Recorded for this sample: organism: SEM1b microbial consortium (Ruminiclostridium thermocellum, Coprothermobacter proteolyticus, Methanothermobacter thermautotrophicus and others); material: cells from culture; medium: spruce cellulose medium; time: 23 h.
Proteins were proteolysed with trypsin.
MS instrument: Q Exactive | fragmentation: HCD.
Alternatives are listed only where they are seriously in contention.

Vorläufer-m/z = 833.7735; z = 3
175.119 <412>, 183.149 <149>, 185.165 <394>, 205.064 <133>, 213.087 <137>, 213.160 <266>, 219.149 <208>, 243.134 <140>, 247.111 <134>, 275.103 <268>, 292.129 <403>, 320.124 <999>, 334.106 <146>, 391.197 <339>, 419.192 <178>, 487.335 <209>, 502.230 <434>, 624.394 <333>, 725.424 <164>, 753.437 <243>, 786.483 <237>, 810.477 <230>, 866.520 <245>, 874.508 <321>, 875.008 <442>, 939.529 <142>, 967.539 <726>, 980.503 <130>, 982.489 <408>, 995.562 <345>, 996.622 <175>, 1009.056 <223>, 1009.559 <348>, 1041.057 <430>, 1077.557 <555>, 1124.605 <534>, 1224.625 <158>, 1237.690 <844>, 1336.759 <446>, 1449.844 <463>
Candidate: DGFVM(ox)GEGAGILILEELDHALKR [0.90]
Modified residues: oxidation on M5 | Chemical formula: C110H179N29O35S | Theoretical neutral mass: 2498.2839 Da | Precursor mass error: +5.9 ppm | Explained intensity: 58% | Cleavages seen: 10 of 22 | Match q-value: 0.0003 | Observed mass: 2498.299 Da
Ions assigned: 175.119 = y1; 205.064 = internal M(ox)G; 243.134 = internal LE; 247.111 = internal VM(ox); 292.129 = a3; 320.124 = b3; 334.106 = internal M(ox)GE; 391.197 = a4; 419.192 = b4; 487.335 = y4; 502.230 = b5-CH4SO; 624.394 = y5; 725.424 = y12++; 810.477 = y14++; 874.508 = y16++; 875.008 = y16++ 13C; 967.539 = y18++; 1009.056 = y19-CH4SO++; 1009.559 = y19-CH4SO++ 13C; 1041.057 = y19++; 1336.759 = y11; 1449.844 = y12